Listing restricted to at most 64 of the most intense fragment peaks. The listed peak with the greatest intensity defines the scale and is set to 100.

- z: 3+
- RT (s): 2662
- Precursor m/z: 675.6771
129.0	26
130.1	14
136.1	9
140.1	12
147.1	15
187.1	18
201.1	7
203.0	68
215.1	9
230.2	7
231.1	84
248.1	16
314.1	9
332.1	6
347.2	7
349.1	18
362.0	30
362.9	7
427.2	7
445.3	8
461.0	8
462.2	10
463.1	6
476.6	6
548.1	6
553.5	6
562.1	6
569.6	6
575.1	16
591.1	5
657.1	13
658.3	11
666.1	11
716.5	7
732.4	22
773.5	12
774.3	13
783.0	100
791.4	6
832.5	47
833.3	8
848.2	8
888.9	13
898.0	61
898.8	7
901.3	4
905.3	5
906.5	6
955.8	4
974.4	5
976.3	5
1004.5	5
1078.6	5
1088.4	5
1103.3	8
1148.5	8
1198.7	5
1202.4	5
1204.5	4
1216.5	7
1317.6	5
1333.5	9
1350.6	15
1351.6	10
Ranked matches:
- TEMVTISDATQRTEITTK | almost certain, 99%
Mods: none | Theoretical neutral mass: 2024.0096 Da | Precursor mass error: -0.1 ppm | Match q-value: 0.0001 | Precursor neutral mass: 2024.009 Da | Residues whose order the peaks leave open: T1-E2, S7-D8, A9-R12, T13-E14
Annotation: 147.1 y1; 248.1 y2; 349.1 y3; 462.2 y4; 1148.5 y10; 575.1 y10²⁺; 1350.6 y12; 732.4 y13²⁺; 783.0 y14²⁺; 832.5 y15²⁺; 898.0 y16²⁺; 231.1 b2; 362.0 b3; 461.0 b4; 562.1 b5; 1333.5 b12; 129.0 y1-H2O; 230.2 y2-H2O; 332.1 y3-NH3; 888.9 y16-H2O²⁺; 773.5 b14-H2O²⁺; 203.0 a2; 362.9 b3 13C; 1351.6 y12 13C

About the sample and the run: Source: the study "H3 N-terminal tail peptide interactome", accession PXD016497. The material is from Xenopus laevis. Conditions of this sample: material: egg extract; extract: biotinylated H3.3 N-terminal tail peptide pull-down, streptavidin beads. Proteolytic enzyme: trypsin. Tandem mass spectra were obtained on Orbitrap Fusion by means of HCD fragmentation. Expect fragment mass errors of up to 0.5 m/z.